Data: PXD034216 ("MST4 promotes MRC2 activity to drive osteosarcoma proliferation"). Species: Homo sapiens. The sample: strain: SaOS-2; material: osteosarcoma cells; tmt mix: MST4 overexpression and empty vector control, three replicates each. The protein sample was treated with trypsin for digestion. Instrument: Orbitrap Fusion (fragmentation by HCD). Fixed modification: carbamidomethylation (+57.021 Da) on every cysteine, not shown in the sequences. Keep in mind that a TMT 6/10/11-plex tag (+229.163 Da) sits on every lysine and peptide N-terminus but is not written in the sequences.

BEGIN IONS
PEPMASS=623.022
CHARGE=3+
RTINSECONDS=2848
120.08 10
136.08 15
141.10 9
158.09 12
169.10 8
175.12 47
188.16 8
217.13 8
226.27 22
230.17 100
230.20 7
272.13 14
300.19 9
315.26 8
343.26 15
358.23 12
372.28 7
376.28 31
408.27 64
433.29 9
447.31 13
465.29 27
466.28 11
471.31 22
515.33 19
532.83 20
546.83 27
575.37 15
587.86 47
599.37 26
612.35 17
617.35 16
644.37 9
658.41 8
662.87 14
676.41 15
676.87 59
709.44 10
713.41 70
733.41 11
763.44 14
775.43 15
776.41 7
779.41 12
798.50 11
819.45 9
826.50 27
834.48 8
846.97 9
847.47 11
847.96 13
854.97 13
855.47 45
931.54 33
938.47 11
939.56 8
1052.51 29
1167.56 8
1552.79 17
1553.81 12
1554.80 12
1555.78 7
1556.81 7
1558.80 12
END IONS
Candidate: LKDNYMEILNR 99%
Chemical formula: C77[13C]8H141N19[15N]2O23S
Monoisotopic mass: 1866.0439 Da
Matched intensity: 44%
Backbone bonds with an ion: 9 of 10
Taxon: Homo sapiens
Neutral mass: 1866.044 Da
Order not fixed by the main ion series: L9-N10
Fragment annotation:
230.17 cleaved tag
408.27 b3++
676.87 b7++
175.12 y1
1052.51 y8
465.29 b4++
546.83 b5++
515.33 y4
612.35 b6++
617.35 precursor-NH3+++
343.26 b1
136.08 imm Y
272.13 y2-NH3
847.96 b10++ iso2
158.09 y1-NH3
938.47 y7
847.47 b10++ iso1
733.41 b8++
644.37 y5
846.97 b10++
315.26 a1
1167.56 y9